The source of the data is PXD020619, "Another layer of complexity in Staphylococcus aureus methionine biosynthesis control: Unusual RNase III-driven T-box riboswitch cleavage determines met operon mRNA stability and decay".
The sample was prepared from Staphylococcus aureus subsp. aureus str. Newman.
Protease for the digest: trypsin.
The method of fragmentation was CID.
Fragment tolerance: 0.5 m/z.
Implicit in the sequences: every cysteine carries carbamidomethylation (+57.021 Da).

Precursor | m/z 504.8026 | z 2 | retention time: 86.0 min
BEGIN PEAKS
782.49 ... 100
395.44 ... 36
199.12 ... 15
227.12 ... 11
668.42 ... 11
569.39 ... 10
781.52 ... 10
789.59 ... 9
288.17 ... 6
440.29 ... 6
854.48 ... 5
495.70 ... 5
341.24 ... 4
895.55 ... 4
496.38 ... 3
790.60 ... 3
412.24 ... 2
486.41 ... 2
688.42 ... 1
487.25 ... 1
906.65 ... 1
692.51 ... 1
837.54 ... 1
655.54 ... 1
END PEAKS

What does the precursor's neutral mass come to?
Neutral mass: 1007.591 Da; formula: (m/z − 1.00728) × 2.

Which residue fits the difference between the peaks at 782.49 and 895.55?
The separation is 113.06, consistent with leucine or isoleucine (L/I) at residue mass 113.08.

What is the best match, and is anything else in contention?
LINVEWVK(+8) [99%]

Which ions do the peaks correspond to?
a(2) = 199.12 | b(2) = 227.12 | b(3) = 341.24 | a(4) = 412.24 | p-18^2 = 495.70 | y(4) or b(5) = 569.39 | y(5) = 668.42 | y(6) = 782.49 | b(7)-17 = 837.54 | b(7) = 854.48 | y(7) = 895.55